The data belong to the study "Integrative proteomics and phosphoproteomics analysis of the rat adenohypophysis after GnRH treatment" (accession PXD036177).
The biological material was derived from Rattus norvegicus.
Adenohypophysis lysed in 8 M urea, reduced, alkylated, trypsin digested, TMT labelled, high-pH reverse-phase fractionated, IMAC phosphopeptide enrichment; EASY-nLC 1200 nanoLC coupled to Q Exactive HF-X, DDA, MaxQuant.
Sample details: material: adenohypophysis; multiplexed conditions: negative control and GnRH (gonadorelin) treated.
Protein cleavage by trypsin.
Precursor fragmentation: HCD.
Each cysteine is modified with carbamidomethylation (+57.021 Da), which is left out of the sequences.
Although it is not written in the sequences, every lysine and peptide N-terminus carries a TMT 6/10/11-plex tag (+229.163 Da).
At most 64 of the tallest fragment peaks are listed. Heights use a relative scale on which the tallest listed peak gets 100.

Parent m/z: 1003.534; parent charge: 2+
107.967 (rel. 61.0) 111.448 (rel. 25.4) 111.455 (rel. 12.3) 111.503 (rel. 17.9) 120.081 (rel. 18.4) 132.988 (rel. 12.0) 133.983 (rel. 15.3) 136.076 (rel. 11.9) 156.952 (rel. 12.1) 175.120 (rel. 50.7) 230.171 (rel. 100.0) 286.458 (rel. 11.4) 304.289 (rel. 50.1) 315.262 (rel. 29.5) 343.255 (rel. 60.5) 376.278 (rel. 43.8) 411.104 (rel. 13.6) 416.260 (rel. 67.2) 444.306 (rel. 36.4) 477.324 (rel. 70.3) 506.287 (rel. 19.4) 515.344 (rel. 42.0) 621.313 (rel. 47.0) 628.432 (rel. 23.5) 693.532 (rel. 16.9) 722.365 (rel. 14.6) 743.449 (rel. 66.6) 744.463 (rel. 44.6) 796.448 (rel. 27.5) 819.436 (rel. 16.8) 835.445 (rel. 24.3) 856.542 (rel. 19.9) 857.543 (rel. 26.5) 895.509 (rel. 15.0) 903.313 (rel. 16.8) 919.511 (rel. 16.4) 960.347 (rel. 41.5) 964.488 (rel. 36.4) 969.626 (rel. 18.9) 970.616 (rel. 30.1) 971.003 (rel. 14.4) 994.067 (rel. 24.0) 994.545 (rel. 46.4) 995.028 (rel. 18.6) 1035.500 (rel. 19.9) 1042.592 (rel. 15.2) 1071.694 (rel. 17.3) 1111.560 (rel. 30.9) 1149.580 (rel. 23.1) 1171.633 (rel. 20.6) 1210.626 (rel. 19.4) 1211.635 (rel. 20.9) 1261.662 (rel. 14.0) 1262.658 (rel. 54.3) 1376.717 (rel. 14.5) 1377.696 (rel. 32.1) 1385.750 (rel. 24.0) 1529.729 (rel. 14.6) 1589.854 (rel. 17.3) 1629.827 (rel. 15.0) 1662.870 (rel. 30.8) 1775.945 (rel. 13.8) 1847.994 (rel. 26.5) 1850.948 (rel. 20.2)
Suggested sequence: FEDTLEFVGFDTK (99%)
Formula: C88[13C]8H142N16[15N]2O28
Theoretical neutral mass: 2005.0450 Da
Intensity explained: 35%
Backbone bonds with an ion: 10 of 12
Source protein: Cullin-4B (Cul4b, A6JMK5)
Taxon: Rattus norvegicus
Order taken from the database: G9-D11
Fragment ions:
107.967 (rel. 61.0)[unknown] 111.448 (rel. 25.4)[unknown] 111.455 (rel. 12.3)[unknown] 111.503 (rel. 17.9)[unknown] 120.081 (rel. 18.4)[immonium F] 132.988 (rel. 12.0)[unknown] 133.983 (rel. 15.3)[unknown] 136.076 (rel. 11.9)[unknown] 156.952 (rel. 12.1)[unknown] 175.120 (rel. 50.7)[unknown] 230.171 (rel. 100.0)[cleaved tag] 286.458 (rel. 11.4)[unknown] 304.289 (rel. 50.1)[unknown] 315.262 (rel. 29.5)[unknown] 343.255 (rel. 60.5)[unknown] 376.278 (rel. 43.8)[y1] 411.104 (rel. 13.6)[unknown] 416.260 (rel. 67.2)[unknown] 444.306 (rel. 36.4)[unknown] 477.324 (rel. 70.3)[y2] 506.287 (rel. 19.4)[b2] 515.344 (rel. 42.0)[unknown] 621.313 (rel. 47.0)[b3] 628.432 (rel. 23.5)[unknown] 693.532 (rel. 16.9)[unknown] 722.365 (rel. 14.6)[b4] 743.449 (rel. 66.6)[unknown] 744.463 (rel. 44.6)[unknown] 796.448 (rel. 27.5)[y5] 819.436 (rel. 16.8)[unknown] 835.445 (rel. 24.3)[b5] 856.542 (rel. 19.9)[unknown] 857.543 (rel. 26.5)[unknown] 895.509 (rel. 15.0)[y6] 903.313 (rel. 16.8)[unknown] 919.511 (rel. 16.4)[unknown] 960.347 (rel. 41.5)[unknown] 964.488 (rel. 36.4)[b6] 969.626 (rel. 18.9)[unknown] 970.616 (rel. 30.1)[unknown] 971.003 (rel. 14.4)[unknown] 994.067 (rel. 24.0)[unknown] 994.545 (rel. 46.4)[parent-H2O 2+] 995.028 (rel. 18.6)[parent-NH3 2+] 1035.500 (rel. 19.9)[unknown] 1042.592 (rel. 15.2)[y7] 1071.694 (rel. 17.3)[unknown] 1111.560 (rel. 30.9)[b7] 1149.580 (rel. 23.1)[unknown] 1171.633 (rel. 20.6)[y8] 1210.626 (rel. 19.4)[b8] 1211.635 (rel. 20.9)[b8 isotope] 1261.662 (rel. 14.0)[unknown] 1262.658 (rel. 54.3)[unknown] 1376.717 (rel. 14.5)[unknown] 1377.696 (rel. 32.1)[unknown] 1385.750 (rel. 24.0)[y10] 1529.729 (rel. 14.6)[b11] 1589.854 (rel. 17.3)[unknown] 1629.827 (rel. 15.0)[y12] 1662.870 (rel. 30.8)[unknown] 1775.945 (rel. 13.8)[unknown] 1847.994 (rel. 26.5)[unknown] 1850.948 (rel. 20.2)[unknown]
Probable co-eluting peptide: LTAIDILTTCAADIQR [z=2] - 175.120 is y1, 444.306 is b2, 515.344 is b3, 856.542 is b6, 969.626 is b7, 1035.500 is y9, 1261.662 is y11